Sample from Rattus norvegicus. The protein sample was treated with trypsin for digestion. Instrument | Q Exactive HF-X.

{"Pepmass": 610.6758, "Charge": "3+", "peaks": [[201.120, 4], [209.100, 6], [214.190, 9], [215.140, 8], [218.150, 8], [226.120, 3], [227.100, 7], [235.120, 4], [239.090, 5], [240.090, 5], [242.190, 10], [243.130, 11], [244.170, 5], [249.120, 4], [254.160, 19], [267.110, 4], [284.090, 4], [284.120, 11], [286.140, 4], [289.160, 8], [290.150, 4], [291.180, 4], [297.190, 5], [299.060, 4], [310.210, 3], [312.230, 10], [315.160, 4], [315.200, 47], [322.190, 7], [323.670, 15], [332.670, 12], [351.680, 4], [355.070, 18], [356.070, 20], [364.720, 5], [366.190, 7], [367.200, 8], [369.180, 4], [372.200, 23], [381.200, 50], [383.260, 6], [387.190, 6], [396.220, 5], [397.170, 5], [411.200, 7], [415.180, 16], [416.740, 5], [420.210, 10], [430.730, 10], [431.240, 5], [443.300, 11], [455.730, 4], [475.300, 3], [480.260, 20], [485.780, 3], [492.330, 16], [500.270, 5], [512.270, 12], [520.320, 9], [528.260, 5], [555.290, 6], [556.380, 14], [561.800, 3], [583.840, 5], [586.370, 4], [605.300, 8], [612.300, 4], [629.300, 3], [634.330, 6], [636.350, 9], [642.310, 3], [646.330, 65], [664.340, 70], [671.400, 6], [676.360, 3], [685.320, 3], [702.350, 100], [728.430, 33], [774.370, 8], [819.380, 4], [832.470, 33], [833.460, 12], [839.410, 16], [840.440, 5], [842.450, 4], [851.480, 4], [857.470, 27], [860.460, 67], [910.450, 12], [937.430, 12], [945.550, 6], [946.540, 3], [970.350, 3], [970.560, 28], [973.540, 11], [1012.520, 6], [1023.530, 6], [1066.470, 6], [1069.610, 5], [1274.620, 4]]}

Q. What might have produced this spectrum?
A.
* PRPEPSPVIEGDLKPAK [99%]

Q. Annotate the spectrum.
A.
- b6, 664.340
- b8, 860.460
- b6-H2O, 646.330
- b7(2+), 381.200
- y3, 315.200
- y7, 728.430
- a8, 832.470
- y9, 970.560
- y8, 857.470
- b7-H2O(2+), 372.200
- b4, 480.260
- b2, 254.160
- internal-IEGD, 415.180
- b6-H2O(2+), 323.670
- y5, 556.380
- b16-H2O(2+), 833.460
- b6(2+), 332.670
- y4, 443.300
- b9, 973.540
- b8(2+), 430.730
- b5(2+), 289.160
- y2, 218.150
- internal-PE, 227.100
- a9, 945.550
- y6, 671.400
- y11(2+), 583.840
- y10, 1069.610
- y3-H2O, 297.190
- y7(2+), 364.720
- y8-NH3, 840.440
- b12, 1274.620
- b16(2+), 842.450
- internal-GDL, 286.140
- y2-NH3, 201.120
- y9(2+), 485.780
- b12-NH3(2+), 629.300
- internal-PVI, 310.210

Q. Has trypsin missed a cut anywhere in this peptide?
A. No missed sites.

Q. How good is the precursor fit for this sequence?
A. Since the calculated m/z is 610.6755, the error works out to +0.5 ppm.